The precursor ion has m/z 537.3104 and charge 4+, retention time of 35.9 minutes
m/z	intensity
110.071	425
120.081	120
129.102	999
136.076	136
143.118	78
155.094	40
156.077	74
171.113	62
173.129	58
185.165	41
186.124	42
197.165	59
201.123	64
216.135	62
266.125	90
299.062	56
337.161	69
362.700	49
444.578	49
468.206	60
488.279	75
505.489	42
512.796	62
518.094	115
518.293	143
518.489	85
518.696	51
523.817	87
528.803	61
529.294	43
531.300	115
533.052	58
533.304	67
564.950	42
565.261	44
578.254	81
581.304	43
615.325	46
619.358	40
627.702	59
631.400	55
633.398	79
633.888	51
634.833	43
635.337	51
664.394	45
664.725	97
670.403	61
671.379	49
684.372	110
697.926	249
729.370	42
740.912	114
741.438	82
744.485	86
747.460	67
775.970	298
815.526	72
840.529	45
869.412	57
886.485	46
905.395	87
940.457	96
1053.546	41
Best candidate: HQAMKGVGTRHKALIRIMV
Reliability: 0.99
Modified residues: none
Chemical formula: C93H164N32O22S2
Mass error: -0.7 ppm
Intensity explained: 29%
Bond coverage: 10 of 18
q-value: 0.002
Source protein: Annexin A1 (ANXA1, P04083)
Location: 283-301
Stretches of unproven order: G8-K12, I15-V19
Interpreted peaks: 631.400 -> y5, 744.485 -> y6, 815.526 -> y7, 697.926 -> y12++, 747.460 -> y13++, 775.970 -> y14++, 627.702 -> y17+++, 670.403 -> y18+++, 266.125 -> b2, 337.161 -> b3, 468.206 -> b4, 444.578 -> b12+++, 533.052 -> parent-NH3++++, 110.071 -> imm H, 533.304 -> parent-NH3++++ M+1

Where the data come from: Organisms in this study: Escherichia coli and Homo sapiens. These are peptides measured without any protease digest. Recorded with HCD fragmentation (instrument: Orbitrap Exploris 480).